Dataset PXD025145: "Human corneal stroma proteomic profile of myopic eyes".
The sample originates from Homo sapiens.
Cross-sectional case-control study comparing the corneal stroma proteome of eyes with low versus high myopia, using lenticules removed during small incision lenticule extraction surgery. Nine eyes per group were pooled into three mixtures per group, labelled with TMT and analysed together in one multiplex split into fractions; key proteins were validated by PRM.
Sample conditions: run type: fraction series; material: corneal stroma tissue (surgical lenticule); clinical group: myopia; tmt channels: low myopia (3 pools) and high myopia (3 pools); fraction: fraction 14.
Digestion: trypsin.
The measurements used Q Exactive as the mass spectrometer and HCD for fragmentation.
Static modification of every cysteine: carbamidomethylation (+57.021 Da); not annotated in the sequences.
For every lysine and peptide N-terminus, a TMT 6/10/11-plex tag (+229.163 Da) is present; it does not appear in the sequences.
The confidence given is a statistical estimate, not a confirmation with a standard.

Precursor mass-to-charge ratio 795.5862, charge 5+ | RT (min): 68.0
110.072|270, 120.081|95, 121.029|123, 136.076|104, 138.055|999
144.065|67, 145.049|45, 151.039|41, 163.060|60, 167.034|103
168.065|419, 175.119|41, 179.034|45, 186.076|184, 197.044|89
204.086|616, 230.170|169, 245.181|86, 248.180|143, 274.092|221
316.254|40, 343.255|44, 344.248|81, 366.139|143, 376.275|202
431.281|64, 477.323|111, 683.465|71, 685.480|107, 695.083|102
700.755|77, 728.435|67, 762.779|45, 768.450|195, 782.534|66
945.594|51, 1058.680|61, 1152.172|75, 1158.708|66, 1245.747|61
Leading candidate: LLQVVYLHSNN(HexNAc3Hex6NeuAc1)ITK isolated at M+1 (90%)
Chemical formula: C162[13C]8H280N26[15N]2O78; Explained intensity: 73%; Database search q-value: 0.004; Source protein: Biglycan (BGN, P21810); Position in protein: 301-314; Taxon: Homo sapiens; Order not fixed by the main ion series: L2-V4, H8-I12
Fragment annotation: 110.07: imm(H), 136.08: imm(Y), 138.06: ox HexNAc fragment, 144.07: ox HexNAc fragment, 168.07: ox HexNAc-2H2O, 186.08: ox HexNAc-H2O, 204.09: ox HexNAc, 230.17: whole tag, 274.09: ox NeuAc-H2O, 343.26: b1, 366.14: ox HexHexNAc, 376.28: y1, 477.32: y2, 683.47: b4, 700.76: Y0+++, 768.45: Y1+++, 782.53: b5, 945.59: b6, 1058.68: b7, 1152.17: Y1++